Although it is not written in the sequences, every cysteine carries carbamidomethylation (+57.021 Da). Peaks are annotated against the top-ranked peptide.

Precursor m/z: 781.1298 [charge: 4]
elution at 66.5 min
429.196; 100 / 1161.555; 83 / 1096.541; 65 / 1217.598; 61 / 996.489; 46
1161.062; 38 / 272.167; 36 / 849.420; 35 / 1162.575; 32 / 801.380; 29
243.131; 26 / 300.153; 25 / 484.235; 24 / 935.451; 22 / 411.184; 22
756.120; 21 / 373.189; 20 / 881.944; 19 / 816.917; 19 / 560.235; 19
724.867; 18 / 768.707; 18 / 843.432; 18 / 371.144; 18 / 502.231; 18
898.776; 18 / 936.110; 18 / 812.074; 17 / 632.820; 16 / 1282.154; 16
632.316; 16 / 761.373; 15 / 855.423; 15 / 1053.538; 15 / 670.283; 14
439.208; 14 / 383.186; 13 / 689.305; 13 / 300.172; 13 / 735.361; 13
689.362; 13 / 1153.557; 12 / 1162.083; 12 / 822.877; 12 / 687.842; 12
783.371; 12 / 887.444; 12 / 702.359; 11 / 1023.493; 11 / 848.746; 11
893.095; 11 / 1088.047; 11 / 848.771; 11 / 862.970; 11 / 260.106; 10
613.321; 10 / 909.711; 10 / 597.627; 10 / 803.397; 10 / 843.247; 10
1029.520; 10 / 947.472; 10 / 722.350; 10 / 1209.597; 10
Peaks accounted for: y4-NH3^2 at 260.106; b3 at 300.153; internal MQI at 373.189; b4-H2O at 411.184; b4 at 429.196; internal LEMQ at 502.231; b5 at 560.235; b6-H2O at 670.283; y17^3 at 702.359; y11^2 at 724.867; b7-H2O at 783.371; b7 at 801.380; y20^3 at 812.074; y13^2 at 816.917; y16^2 at 996.489; y18-NH3^2 at 1088.047; y18^2 at 1096.541; y19^2 at 1161.062; y19^2+i at 1161.555; y20^2 at 1217.598
Plausible peptides:
1) ADLEMQIESLTEELAYLKKNHEEEMK, 90%
Theoretical neutral mass: 3120.4995 Da
Precursor error: -3.0 ppm
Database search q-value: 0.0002
Species: Homo sapiens

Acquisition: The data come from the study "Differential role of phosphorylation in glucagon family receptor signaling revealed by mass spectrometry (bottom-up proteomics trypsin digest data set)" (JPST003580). Taxonomy: Homo sapiens. Recorded for this sample: strain: FreeStyle 293-F; material: cells; treatment: vehicle (DMSO); time: 10 min. Proteolysis: trypsin.